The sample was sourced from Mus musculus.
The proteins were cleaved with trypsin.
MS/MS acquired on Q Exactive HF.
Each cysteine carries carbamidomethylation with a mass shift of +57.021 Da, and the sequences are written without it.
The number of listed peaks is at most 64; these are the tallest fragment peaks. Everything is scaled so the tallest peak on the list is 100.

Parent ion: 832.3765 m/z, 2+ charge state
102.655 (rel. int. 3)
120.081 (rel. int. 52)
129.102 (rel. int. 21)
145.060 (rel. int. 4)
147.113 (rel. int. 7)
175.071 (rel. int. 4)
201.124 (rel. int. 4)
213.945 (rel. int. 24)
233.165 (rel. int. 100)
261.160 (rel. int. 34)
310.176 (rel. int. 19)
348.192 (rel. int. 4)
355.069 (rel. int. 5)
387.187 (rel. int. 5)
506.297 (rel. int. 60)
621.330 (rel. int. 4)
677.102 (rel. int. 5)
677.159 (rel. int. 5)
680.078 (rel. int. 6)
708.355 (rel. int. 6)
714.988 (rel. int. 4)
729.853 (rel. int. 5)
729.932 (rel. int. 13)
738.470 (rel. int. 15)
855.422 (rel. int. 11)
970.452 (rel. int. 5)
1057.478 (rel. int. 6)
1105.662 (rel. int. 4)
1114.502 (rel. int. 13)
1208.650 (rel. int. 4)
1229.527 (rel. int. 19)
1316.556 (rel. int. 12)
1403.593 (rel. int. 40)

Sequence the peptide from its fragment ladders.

The 2+ precursor ion, m/z 832.3765, has neutral mass 1662.738 Da.

y series, read from the C-terminus, starting from water plus a proton (19.018):
y1 147.113: +128.095 = K
y2 310.176: +163.063 = Y
y4 506.297: +196.121 = possibly P + V
y5 621.330: +115.033 = D
y6 708.355: +87.025 = S
y7 855.422: +147.067 = F
y8 970.452: +115.030 = D
y9 1057.478: +87.026 = S
y10 1114.502: +57.024 = G
y11 1229.527: +115.025 = perhaps D
y12 1316.556: +87.029 = S
y13 1403.593: +87.037 = S
Gap between the last y ion and the whole peptide (MH+): 260.15 = possibly F + L/I

The b series is read from the N-terminus and starts from a proton (1.007):
b2 261.160: +260.153 = possibly F + L/I
b3 348.192: +87.032 = S

Putting the steps together: <gap 260.153>SS<gap 115.025>GSDFSD<gap 196.121>YK. This is not a full sequence.

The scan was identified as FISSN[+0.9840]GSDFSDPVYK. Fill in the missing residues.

- FI: calculated 260.152, observed 260.153
- N[+0.9840]: calculated 115.027, observed 115.025
- PV: calculated 196.121, observed 196.121
The whole peptide comes to 1662.741 Da, against 1662.738 measured.

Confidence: 0.99
Peak identities: 120.08 = immonium F; 129.10 = y1-18; 145.06 = internal-GS; 147.11 = y1; 175.07 = internal-SS; 201.12 = internal-IS; 233.17 = a2; 261.16 = b2; 310.18 = y2; 348.19 = b3; 506.30 = y4; 621.33 = y5; 708.36 = y6; 855.42 = y7; 970.45 = y8; 1057.48 = y9; 1114.50 = y10; 1229.53 = y11; 1316.56 = y12; 1403.59 = y13